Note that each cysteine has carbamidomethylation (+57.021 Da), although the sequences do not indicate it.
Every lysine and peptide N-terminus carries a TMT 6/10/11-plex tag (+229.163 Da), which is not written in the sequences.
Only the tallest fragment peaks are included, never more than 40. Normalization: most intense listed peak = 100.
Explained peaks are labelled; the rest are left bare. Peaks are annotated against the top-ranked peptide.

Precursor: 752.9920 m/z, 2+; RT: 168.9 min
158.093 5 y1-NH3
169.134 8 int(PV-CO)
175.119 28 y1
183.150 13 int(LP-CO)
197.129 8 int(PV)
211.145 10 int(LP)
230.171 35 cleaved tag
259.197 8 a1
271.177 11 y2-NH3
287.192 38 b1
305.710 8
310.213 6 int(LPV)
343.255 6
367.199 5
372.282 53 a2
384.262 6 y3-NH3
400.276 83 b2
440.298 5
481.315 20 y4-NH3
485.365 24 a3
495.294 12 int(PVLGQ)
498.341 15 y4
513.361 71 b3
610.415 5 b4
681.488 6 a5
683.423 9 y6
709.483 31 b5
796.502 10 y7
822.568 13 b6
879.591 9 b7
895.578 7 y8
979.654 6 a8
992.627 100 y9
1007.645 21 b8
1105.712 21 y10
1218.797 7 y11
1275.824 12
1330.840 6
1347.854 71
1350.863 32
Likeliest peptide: GLLPVLGQPIIR
Probability correct: 99%
Chemical formula: C68[13C]4H126N17[15N]O16 | Calculated mass: 1503.9704 Da | Precursor error: -0.6 ppm | Organism: Homo sapiens | Order taken from the database: P9-I11

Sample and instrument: The sample under study is from Homo sapiens. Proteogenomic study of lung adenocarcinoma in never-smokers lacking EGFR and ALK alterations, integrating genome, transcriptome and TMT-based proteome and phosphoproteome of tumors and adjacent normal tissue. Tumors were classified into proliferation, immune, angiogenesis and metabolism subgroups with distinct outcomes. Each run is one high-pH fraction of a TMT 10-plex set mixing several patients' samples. Conditions of this sample: material: lung tissue; clinical group: never-smoker lung adenocarcinoma without EGFR or ALK alteration; extract: tryptic peptides, high-pH reversed-phase fraction, global proteome; fraction: 7. The protease here was trypsin. MS2 spectra: HCD, acquired on Q Exactive.